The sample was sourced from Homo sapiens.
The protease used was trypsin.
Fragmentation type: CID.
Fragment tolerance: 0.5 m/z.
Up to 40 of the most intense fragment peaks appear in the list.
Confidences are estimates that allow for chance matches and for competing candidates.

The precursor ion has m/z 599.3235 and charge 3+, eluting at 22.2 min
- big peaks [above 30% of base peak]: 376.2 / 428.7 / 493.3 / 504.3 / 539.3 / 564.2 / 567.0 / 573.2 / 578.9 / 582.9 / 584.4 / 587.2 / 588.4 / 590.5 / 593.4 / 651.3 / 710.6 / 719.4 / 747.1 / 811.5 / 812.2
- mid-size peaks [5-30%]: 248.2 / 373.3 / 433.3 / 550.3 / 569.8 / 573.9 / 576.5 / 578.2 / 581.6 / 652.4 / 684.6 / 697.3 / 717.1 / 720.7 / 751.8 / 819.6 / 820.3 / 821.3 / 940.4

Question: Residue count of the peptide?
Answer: It has 10 residues.

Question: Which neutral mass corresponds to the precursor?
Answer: (m/z − 1.00728) × 3 = 1794.949 Da.

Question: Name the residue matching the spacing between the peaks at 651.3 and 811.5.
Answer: A difference of 160.2 is observed; it matches cysteine (C) with carbamidomethylation, residue mass 160.0.

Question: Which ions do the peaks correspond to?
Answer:
- y1, 376.2
- b5²⁺, 428.7
- b6²⁺, 493.3
- y2, 504.3
- y6²⁺, 539.3
- b7²⁺, 573.2
- precursor-H2O³⁺, 593.4
- y3, 651.3
- b4, 719.4
- y4, 811.5
- y5, 940.4

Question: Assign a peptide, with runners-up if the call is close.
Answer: [+229.1629]-TFIQHEC[+57.0215]FQK[+229.1629] - 0.99

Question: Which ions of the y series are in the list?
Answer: y1, y2, y3, y4, y5 and y6.

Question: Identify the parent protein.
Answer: Plakophilin-2 (PKP2, Q99959), residues 375 to 384.

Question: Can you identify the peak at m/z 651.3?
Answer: What appears at m/z 651.3 is y3, namely the last 3 residues (FQK), charge 1+.